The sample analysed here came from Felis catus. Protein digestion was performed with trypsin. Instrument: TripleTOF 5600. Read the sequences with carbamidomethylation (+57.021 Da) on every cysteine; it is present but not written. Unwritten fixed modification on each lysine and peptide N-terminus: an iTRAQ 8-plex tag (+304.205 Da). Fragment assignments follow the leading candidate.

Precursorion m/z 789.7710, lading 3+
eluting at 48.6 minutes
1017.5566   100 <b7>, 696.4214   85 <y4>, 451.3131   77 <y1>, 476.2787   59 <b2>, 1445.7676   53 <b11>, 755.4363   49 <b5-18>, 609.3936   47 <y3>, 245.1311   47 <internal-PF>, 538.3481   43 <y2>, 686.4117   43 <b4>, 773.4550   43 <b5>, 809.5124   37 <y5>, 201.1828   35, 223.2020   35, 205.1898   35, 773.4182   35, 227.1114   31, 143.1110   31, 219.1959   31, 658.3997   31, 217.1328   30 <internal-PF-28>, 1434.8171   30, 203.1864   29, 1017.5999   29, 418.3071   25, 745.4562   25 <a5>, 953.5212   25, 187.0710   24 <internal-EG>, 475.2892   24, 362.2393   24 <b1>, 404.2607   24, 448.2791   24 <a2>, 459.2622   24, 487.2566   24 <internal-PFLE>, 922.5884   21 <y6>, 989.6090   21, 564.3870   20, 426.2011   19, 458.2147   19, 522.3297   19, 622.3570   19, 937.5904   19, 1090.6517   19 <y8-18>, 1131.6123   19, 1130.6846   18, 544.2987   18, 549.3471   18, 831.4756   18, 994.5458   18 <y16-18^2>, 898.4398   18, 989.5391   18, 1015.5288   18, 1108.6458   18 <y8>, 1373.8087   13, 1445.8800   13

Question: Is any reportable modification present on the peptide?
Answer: No, none to report.

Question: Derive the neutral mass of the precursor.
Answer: It is 2366.291 Da, since (m/z − 1.00728) × 3 gives that value.

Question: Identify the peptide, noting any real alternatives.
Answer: GNPLSPFLEGEILSASK
Confidence: highly likely, 90%

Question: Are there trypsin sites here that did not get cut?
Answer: None present.

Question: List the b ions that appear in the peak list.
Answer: b1, b2, b4, b5, b7 and b11.

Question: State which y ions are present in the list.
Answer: y1, y2, y3, y4, y5, y6 and y8.

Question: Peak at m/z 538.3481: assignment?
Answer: m/z 538.3481 is assigned as y2, that is, the last 2 residues (SK), charge 1+.